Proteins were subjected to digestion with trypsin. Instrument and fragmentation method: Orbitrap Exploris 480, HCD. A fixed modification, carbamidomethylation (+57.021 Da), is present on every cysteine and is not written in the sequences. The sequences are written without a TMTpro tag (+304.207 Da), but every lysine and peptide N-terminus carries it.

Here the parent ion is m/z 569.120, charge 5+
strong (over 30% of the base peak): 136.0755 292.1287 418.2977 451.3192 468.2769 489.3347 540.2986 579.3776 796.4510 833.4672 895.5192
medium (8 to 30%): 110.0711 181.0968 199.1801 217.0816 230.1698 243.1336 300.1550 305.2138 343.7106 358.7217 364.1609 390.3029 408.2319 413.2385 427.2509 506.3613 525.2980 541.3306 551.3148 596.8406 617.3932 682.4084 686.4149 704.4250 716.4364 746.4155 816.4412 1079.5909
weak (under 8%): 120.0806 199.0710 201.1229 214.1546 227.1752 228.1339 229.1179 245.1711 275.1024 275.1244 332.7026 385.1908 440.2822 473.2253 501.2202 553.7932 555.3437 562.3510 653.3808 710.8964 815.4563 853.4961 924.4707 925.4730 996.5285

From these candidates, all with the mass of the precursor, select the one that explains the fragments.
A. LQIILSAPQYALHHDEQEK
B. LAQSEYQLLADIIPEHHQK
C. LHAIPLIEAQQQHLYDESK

Result: B, LAQSEYQLLADIIPEHHQK. Matched b and y ion counts: 2 for A, 18 for B and 2 for C.

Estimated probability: 0.99
Peak assignments: 110.07 immonium H, 136.08 immonium Y, 199.07 int SE-H2O, 199.18 int LL-CO, 201.12 int DI-CO, 217.08 int SE, 227.18 int LL, 229.12 int DI, 275.12 int HH, 292.13 int YQ, 300.16 int LAD, 305.21 intact tag, 358.72 y3^2, 364.16 int PEH, 390.30 a1, 413.24 int LLAD, 418.30 b1, 427.25 y4^2, 451.32 y1, 489.33 b2, 501.22 int PEHH, 540.30 y6^2, 562.35 y2-NH3, 579.38 y2, 596.84 y7^2, 617.39 b3, 653.38 y8^2, 686.41 b4-H2O, 704.43 b4, 710.90 y9^2, 716.44 y3, 746.42 y10^2, 815.46 b5-H2O, 816.44 b5-NH3, 833.47 b5, 853.50 y4, 996.53 b6, 1079.59 y6